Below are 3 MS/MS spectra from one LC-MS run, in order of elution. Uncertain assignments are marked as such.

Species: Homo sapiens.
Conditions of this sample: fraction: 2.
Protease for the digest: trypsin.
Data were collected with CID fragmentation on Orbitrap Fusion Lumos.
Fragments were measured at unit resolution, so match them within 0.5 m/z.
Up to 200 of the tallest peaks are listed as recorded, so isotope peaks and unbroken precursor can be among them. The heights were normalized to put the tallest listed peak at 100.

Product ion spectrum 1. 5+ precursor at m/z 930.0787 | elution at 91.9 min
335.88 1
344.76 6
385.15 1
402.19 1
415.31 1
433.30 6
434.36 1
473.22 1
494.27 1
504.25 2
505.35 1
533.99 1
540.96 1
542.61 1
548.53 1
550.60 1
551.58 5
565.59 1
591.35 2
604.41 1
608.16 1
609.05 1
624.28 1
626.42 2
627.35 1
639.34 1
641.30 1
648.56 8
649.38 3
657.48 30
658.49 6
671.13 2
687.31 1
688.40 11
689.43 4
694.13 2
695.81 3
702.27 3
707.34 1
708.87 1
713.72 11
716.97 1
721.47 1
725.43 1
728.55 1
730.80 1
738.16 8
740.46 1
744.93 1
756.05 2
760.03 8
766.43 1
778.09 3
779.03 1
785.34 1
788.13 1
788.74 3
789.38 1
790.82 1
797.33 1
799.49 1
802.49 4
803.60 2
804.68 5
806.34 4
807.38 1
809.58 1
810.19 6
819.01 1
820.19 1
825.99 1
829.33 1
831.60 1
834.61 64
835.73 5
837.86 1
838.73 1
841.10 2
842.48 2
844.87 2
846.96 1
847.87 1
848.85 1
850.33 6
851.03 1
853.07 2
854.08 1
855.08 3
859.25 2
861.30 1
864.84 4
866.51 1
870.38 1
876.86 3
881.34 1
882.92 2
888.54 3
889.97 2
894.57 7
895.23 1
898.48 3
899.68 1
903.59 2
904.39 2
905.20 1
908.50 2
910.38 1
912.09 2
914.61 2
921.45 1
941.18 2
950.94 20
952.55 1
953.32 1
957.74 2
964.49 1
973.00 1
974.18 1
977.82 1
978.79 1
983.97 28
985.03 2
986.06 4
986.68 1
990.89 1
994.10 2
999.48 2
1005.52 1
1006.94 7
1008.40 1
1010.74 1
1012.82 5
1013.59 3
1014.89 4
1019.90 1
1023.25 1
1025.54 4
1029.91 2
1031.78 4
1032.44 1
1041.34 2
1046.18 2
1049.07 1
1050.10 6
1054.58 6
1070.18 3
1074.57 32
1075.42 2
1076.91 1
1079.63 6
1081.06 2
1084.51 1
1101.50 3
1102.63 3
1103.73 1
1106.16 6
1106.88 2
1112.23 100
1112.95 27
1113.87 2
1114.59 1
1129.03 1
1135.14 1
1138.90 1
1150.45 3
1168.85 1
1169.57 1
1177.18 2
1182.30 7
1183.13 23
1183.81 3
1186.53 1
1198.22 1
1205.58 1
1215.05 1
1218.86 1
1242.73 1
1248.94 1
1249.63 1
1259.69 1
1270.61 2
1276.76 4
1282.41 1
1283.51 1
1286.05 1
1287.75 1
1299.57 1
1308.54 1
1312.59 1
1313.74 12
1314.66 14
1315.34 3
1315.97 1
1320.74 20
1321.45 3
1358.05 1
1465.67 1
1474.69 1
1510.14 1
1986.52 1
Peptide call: [TMT6plex]-K[TMT6plex]YTLENK[TMT6plex]EEGSLSDTEADAVS[Phospho]GQLPDPTTNPSAGK[TMT6plex] (prob. 50%) / [TMT6plex]-K[TMT6plex]YTLENK[TMT6plex]EEGSLS[Phospho]DTEADAVSGQLPDPTTNPSAGK[TMT6plex] (prob. 20%) / [TMT6plex]-K[TMT6plex]YTLENK[TMT6plex]EEGS[Phospho]LSDTEADAVSGQLPDPTTNPSAGK[TMT6plex] (prob. 10%) / other (prob. 20%)
Too few site-determining ions to place the modification firmly.
Peak assignments (top candidate):
1112.23  b24+++
834.61  b3-NH3+
1074.57  b23+++
657.48  y11++
983.97  b11++ or y18-H3PO4++
1183.13  y21++
1320.74  b30+++
950.94  b20-H2O+++
1314.66  b30-H2O+++ or b30-NH3+++
1313.74  y11+
713.72  y12++
688.40  y5+
648.56  y11-H2O++
344.76  y5++
433.30  y2+
835.73  b3-NH3+ isotope
802.49  y6+
689.43  y5+ isotope
1101.50  y9+
778.09  y13++
912.09  b9++
591.35  y4+
803.60  y6+ isotope
434.36  y2+ isotope

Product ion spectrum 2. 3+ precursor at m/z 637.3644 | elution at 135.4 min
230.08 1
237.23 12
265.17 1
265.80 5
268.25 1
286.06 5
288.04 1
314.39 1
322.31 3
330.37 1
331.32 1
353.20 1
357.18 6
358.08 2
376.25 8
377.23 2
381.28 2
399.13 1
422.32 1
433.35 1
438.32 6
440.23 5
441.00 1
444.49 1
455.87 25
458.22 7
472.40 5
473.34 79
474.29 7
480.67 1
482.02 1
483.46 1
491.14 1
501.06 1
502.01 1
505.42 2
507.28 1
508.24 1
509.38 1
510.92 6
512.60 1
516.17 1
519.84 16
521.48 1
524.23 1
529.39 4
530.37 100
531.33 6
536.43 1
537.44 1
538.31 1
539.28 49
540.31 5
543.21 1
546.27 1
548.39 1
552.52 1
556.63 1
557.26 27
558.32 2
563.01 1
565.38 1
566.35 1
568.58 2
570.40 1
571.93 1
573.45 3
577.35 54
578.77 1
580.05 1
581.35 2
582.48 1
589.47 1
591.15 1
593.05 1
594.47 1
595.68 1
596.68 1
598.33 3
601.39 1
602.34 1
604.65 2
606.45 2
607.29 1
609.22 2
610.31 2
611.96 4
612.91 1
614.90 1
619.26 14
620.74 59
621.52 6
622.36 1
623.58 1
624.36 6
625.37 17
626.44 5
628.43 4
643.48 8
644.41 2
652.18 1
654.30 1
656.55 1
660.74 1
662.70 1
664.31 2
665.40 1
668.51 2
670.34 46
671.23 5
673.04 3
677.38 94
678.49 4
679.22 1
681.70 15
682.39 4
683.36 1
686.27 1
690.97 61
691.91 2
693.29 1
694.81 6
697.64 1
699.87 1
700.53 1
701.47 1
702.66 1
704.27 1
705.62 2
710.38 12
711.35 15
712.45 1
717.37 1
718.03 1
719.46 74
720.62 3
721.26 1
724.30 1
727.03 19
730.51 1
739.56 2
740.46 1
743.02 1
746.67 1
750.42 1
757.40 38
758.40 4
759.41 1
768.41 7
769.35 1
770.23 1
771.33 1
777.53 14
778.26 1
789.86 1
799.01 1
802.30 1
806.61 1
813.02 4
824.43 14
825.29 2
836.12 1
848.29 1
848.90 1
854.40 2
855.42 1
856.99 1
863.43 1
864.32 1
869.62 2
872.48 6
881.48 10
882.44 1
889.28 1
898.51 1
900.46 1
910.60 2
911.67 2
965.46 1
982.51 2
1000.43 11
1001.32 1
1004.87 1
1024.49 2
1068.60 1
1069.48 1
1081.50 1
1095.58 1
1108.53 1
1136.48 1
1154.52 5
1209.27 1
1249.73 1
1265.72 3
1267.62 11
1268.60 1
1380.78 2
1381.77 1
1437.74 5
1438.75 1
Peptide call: ELETVLADEPGLLGPK[TMT6plex] (prob. 90%)
Modified residues: a TMT 6/10/11-plex tag on K16; From protein: Nck-associated protein 1-like (NCKAP1L, P55160); Location: 350-365; Residues the ladder does not order: E1-V5, L6-E9, P10-G11
Peak assignments:
530.37  y3+
473.34  y2+
719.46  y12++ or b14++
690.97  b13++
577.35  y9++ or b11++
670.34  y11++
455.87  y7++
625.37  b12-H2O++ or y4-H2O+
237.23  y2++ or b4++
710.38  b14-H2O++ or y12-H2O++
1267.62  b12+
1000.43  b9+
376.25  y1+
643.48  y4+
474.29  y2+ isotope
531.33  y3+ isotope
1437.74  b14+
1154.52  b11+
265.80  y3++
322.31  y4++
910.60  y7+
982.51  b9-H2O+
1380.78  b13+
377.23  y1+ isotope
644.41  y4+ isotope
1268.60  b12+ isotope
1001.32  b9+ isotope
1438.75  b14+ isotope
1381.77  b13+ isotope

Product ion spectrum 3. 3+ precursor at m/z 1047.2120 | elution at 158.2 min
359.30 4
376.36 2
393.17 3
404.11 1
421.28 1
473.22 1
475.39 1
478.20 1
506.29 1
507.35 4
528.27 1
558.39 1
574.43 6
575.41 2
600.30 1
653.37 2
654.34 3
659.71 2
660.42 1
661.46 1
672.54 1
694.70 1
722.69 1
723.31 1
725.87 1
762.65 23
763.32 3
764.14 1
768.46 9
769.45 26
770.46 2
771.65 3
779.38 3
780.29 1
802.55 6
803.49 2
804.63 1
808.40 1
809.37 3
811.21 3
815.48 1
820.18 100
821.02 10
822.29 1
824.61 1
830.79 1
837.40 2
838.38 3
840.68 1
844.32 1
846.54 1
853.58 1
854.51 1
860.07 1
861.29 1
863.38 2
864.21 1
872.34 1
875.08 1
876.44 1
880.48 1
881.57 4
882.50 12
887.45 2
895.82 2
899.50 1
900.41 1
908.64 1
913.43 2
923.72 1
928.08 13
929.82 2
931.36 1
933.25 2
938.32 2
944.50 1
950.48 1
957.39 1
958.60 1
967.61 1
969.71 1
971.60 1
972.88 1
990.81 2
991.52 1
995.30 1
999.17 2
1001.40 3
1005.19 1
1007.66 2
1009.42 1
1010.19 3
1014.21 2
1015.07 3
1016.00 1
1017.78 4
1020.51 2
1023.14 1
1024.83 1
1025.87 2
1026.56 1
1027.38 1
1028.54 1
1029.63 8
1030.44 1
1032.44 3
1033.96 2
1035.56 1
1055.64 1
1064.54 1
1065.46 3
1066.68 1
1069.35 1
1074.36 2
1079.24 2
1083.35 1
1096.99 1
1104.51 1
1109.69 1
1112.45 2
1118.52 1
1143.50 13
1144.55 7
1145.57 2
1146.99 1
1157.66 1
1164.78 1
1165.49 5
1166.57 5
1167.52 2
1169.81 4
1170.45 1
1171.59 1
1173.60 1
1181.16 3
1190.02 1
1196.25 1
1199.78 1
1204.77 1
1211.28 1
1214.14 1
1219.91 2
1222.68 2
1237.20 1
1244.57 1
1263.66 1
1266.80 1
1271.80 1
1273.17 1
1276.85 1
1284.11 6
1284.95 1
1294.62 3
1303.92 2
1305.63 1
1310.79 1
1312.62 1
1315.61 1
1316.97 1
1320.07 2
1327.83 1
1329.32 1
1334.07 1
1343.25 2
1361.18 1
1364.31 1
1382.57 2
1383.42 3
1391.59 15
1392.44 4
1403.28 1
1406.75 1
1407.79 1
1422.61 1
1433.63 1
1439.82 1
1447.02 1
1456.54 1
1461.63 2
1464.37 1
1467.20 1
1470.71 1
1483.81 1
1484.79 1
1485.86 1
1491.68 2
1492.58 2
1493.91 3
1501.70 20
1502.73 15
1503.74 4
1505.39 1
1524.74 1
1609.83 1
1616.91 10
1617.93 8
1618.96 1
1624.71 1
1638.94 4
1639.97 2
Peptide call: [TMT6plex]-EPPPEFEFIADPPSISAFDLDVVK[TMT6plex], carrying a sodium ion in place of a proton (+21.982 Da) at an undetermined site (prob. 40%) / other (prob. 60%)
Peak assignments:
820.18  y13++
762.65  y12-H2O++
1501.70  b11+
1502.73  b11+ isotope
1391.59  y23++
802.55  y5+
574.43  y3+
1169.81  b19++
1638.94  y13+
779.38  b5+
1181.16  y19++
771.65  y12++
1639.97  y13+ isotope
575.41  y3+ isotope
803.49  y5+ isotope
780.29  b5+ isotope